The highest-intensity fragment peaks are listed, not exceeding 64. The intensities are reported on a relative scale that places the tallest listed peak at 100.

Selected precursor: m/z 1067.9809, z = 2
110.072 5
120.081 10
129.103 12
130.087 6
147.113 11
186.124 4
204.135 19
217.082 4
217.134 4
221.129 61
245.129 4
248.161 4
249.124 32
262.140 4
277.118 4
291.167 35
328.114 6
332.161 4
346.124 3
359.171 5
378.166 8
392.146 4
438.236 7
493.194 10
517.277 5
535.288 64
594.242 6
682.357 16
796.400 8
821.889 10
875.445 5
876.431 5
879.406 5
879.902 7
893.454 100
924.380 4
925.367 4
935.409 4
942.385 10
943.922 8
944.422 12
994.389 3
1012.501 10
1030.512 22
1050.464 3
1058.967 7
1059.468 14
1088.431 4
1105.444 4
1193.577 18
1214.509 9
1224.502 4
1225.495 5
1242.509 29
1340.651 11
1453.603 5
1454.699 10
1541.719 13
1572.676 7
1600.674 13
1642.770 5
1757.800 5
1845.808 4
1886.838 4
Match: TFEDTSNFYHPNFPFSGK
Assignment confidence: secure
Next best: none
Chemical formula: C100H131N23O30 | Explained intensity: 98% | Backbone bonds with an ion: 16 of 17 | Observed mass: 2133.947 Da | Order not fixed by the main ion series: T1-F2
Annotation: 110.072 = immonium H, 120.081 = immonium F, 129.103 = y1-H2O, 130.087 = y1-NH3, 147.113 = y1, 186.124 = y2-H2O, 204.135 = y2, 217.082 = int DT, 217.134 = int FP-CO, 221.129 = a2, 245.129 = int FP, 249.124 = b2, 277.118 = int FE, 291.167 = y3, 328.114 = int EDT-H2O, 332.161 = int PFS, 346.124 = int EDT, 359.171 = int PNF, 378.166 = b3, 392.146 = int FED, 438.236 = y4, 493.194 = b4, 517.277 = y5-H2O, 535.288 = y5, 594.242 = b5, 682.357 = y6, 796.400 = y7, 821.889 = y14++, 875.445 = y8-H2O, 876.431 = y8-NH3, 879.406 = y15++, 879.902 = y15++ 13C, 893.454 = y8, 924.380 = b8-H2O, 925.367 = b8-NH3, 935.409 = y16-NH3++, 942.385 = b8, 943.922 = y16++, 944.422 = y16++ 13C, 1012.501 = y9-H2O, 1030.512 = y9, 1058.967 = p-H2O++, 1059.468 = p-NH3++, 1088.431 = b9-NH3, 1105.444 = b9, 1193.577 = y10, 1214.509 = a10, 1224.502 = b10-H2O, 1225.495 = b10-H2O 13C, 1242.509 = b10, 1340.651 = y11, 1453.603 = b12, 1454.699 = y12, 1541.719 = y13, 1572.676 = a13, 1600.674 = b13, 1642.770 = y14, 1757.800 = y15, 1886.838 = y16

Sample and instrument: Sample origin: Homo sapiens. Recorded for this sample: material: saliva; clinical group: healthy; fraction: 2. Fragmentation: HCD.